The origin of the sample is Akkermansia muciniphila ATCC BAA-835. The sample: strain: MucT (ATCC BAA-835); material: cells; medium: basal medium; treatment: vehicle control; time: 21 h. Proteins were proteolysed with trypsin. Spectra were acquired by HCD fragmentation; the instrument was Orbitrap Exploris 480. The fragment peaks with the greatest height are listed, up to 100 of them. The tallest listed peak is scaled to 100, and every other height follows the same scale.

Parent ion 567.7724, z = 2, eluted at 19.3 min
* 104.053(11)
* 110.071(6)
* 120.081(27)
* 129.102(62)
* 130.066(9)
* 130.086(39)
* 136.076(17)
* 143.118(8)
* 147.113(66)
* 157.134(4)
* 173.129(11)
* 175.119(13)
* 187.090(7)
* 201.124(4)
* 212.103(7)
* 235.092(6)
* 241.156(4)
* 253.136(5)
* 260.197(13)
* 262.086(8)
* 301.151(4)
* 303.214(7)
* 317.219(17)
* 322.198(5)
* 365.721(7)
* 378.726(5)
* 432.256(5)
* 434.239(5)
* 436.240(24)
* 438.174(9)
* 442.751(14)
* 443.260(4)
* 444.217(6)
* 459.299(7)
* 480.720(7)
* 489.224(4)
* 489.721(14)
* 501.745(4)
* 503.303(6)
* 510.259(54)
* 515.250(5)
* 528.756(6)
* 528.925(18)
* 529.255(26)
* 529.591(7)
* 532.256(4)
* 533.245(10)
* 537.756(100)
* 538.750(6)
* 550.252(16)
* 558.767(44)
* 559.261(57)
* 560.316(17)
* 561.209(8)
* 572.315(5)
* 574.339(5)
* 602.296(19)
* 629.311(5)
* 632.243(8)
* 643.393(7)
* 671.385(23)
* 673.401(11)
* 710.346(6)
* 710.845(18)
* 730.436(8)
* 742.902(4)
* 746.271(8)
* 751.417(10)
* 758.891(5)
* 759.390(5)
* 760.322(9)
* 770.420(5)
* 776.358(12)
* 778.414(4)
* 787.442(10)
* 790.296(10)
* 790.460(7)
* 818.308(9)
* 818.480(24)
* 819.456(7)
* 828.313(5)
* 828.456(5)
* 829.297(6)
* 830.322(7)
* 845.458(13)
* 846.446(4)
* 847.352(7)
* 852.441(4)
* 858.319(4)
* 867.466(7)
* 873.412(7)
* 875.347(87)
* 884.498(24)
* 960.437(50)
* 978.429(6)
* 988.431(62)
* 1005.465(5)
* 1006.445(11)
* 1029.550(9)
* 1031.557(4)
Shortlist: {"DC[Propionamide]DRAWGLK": "90%"}
Mods: propionamide on C2
Formula: C48H75N15O15S
Monoisotopic mass: 1133.5288 Da
Mass error: +1.3 ppm
Explained intensity: 46%
Bonds covered: 8 of 8
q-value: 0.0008
Source protein: UDP-glucose 4-epimerase (Amuc_1125, B2UR66)
Observed mass: 1133.530 Da
Matched peaks:
129.102	y1-H2O
130.086	y1-NH3
147.113	y1
260.197	y2
262.086	a2
317.219	y3
365.721	y6²⁺
438.174	b7²⁺
501.745	y8-NH3²⁺
503.303	y4
510.259	y8²⁺
529.255	internal-DRAW
558.767	prec-H2O²⁺
559.261	prec-NH3²⁺
561.209	b4
574.339	y5
632.243	b5
730.436	y6
845.458	y7
847.352	a7
858.319	b7-NH3
875.347	b7
960.437	a8
988.431	b8